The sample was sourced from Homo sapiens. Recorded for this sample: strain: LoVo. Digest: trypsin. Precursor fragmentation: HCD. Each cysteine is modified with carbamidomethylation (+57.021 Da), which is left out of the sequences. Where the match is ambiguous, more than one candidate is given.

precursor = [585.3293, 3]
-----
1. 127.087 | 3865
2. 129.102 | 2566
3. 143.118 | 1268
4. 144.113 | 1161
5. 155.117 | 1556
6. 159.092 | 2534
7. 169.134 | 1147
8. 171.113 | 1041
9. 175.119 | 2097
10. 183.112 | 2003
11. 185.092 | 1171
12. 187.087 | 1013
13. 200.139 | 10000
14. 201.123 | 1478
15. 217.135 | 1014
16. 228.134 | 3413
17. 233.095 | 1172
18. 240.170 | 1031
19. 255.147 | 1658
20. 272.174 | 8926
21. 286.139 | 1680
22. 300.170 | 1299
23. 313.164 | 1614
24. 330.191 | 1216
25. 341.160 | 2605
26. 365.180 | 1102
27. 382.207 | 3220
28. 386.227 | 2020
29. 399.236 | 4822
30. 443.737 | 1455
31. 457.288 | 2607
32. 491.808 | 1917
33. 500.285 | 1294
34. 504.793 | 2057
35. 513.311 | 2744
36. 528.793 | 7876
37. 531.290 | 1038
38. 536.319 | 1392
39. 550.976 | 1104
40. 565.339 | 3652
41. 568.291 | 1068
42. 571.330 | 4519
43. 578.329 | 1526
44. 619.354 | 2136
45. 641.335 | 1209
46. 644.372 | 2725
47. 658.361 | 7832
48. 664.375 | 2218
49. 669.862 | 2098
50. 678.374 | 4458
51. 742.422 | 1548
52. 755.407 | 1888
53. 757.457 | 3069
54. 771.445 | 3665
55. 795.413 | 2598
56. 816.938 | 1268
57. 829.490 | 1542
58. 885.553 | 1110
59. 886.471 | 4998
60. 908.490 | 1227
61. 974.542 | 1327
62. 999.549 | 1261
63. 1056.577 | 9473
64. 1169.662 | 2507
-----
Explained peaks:
175.119,y1
272.174,y2
457.288,y4
571.330,y5
658.361,y6
771.445,y7
386.227,y7^2
886.471,y8
443.737,y8^2
999.549,y9
500.285,y9^2
1056.577,y10
528.793,y10^2
1169.662,y11
678.374,y12^2
742.422,y13^2
399.236,b3
255.147,y2-NH3
641.335,y6-NH3
669.862,y12-NH3^2
382.207,b3-NH3
568.291,b4-NH3
143.118,internal IG-CO
171.113,internal IG
183.112,internal LS-H2O
201.123,internal LS
286.139,internal GLD
300.170,internal WI
159.092,Imm-W
Likeliest peptide: [Carbamyl]-NLKWIGLDLSNGKPR (prob. 99%)
Modifications: carbamylation on the N-terminus
Elemental formula: C78H128N24O22
Precursor mass error: +1.5 ppm
Cleavages seen: 12 of 14